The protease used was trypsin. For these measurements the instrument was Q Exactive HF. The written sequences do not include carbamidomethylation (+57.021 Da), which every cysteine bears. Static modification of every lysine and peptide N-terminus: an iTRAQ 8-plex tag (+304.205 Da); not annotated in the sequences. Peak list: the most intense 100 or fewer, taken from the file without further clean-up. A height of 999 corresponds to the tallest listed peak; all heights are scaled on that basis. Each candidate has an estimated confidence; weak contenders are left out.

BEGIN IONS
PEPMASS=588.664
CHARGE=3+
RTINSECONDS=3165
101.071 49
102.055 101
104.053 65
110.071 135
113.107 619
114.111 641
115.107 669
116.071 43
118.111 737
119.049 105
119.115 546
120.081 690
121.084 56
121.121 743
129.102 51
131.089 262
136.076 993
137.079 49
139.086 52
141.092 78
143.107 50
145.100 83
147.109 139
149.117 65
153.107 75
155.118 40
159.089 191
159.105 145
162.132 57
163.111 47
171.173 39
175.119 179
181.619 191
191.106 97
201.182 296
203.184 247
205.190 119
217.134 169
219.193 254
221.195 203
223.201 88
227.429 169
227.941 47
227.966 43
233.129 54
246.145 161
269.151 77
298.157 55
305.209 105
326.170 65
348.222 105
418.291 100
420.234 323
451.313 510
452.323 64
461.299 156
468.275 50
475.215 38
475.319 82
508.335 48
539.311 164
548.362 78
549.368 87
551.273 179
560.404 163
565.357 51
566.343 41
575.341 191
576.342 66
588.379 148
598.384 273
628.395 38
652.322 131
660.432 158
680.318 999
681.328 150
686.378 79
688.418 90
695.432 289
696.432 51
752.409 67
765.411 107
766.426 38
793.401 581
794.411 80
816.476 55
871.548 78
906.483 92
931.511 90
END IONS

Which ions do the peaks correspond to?
451.313 is y1+ | 598.384 is y2+ | 695.432 is y3+ | 348.222 is y3++ | 420.234 is b1+ | 551.273 is b2+ | 680.318 is b3+ | 793.401 is b4+ | 906.483 is b5+ | 652.322 is a3+ | 765.411 is a4+ | 102.055 is Imm-E | 104.053 is Imm-M | 136.076 is Imm-Y | 305.209 is cleaved tag | 113.107 is reporter | 114.111 is reporter | 115.107 is reporter | 118.111 is reporter | 119.115 is reporter | 121.121 is reporter | 137.079 is Imm-Y iso1 | 681.328 is b3+ iso1 | 696.432 is y3+ iso1 | 794.411 is b4+ iso1

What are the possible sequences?
  DMELIYPFK	very high

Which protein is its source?
Epoxide hydrolase 1 (A0A8C2S9Z3), residues 303 to 311; number of other genes with the same peptide: 3.